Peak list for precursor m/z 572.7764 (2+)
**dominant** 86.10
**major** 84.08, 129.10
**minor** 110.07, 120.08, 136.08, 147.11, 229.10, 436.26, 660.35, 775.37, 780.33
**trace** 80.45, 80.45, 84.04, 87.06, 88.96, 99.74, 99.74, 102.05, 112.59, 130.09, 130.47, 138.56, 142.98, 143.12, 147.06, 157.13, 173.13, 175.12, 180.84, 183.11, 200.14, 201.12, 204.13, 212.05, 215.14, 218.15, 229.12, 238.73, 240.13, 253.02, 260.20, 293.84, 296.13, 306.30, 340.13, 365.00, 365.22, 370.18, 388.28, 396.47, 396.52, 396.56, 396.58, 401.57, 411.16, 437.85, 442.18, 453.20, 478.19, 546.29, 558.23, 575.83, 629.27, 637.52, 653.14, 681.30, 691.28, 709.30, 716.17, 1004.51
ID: C[Pyro-carbamidomethyl]LLDSHAFAK, likely
Ions assigned: imm(K-NH3) 84.08, imm(L/I) 86.10, imm(H) 110.07, imm(F) 120.08, y(1)-H2O+ 129.10, y(1)-NH3+ 130.09, y(1)+ 147.11, y(2)-H2O+ 200.14, y(2)-NH3+ 201.12, y(2)+ 218.15, a(2)+ 229.10, int(LD) 229.12, int(SHA) 296.13, int(DSH) 340.13, y(3)+ 365.22, b(3)+ 370.18, int(DSHA) 411.16, y(4)+ 436.26, y(6)+ 660.35, a(6)+ 681.30, b(6)-H2O+ 691.28, b(6)+ 709.30, y(7)+ 775.37, b(7)+ 780.33

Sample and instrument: The analysed material came from Schistosoma mansoni. Sample details: material: esophageal fragment of adult worm; time: adult, 45 days after mouse infection. Digestion: trypsin. Data were collected on Q Exactive HF.